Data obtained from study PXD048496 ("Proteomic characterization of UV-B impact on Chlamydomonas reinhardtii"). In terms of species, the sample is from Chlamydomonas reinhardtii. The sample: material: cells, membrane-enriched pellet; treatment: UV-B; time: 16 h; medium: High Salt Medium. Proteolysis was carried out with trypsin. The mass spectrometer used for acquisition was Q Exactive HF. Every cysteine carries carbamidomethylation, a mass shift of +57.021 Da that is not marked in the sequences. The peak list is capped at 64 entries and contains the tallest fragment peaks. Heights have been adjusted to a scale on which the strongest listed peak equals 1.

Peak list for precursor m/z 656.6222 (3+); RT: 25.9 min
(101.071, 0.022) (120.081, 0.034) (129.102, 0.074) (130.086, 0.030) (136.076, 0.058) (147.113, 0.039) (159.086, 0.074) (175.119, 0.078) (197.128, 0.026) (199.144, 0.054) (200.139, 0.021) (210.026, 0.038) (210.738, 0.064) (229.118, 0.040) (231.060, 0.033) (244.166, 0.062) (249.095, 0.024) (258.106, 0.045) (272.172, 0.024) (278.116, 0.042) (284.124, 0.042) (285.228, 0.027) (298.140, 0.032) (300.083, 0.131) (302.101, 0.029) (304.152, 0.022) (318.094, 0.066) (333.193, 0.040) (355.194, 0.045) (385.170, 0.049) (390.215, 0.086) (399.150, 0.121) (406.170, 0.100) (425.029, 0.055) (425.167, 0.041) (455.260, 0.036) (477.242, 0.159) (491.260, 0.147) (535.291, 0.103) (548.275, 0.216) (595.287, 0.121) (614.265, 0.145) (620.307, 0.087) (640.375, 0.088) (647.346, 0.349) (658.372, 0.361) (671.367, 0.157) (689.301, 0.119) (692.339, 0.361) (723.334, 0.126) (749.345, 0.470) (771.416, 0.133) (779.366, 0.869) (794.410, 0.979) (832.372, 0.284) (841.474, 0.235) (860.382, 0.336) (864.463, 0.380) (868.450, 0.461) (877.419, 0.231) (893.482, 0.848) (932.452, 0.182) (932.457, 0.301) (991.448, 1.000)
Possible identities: {"YNQLEAGEDAQEETGWK": "99%"}
Calculated monoisotopic mass: 1966.8545 Da; Matched intensity: 16%; Observed mass: 1966.845 Da; Residues the ladder does not order: Y1-N2, L4-A10
Annotated peaks: 749.345 is y6, 860.382 is y7-NH3, 877.419 is y7, 491.260 is y4, 406.170 is b3, 620.307 is y5, 390.215 is y3, 129.102 is y1-H2O, 136.076 is Imm-Y, 278.116 is b2, 333.193 is y2, 147.113 is y1, 130.086 is y1-NH3, 101.071 is Imm-Q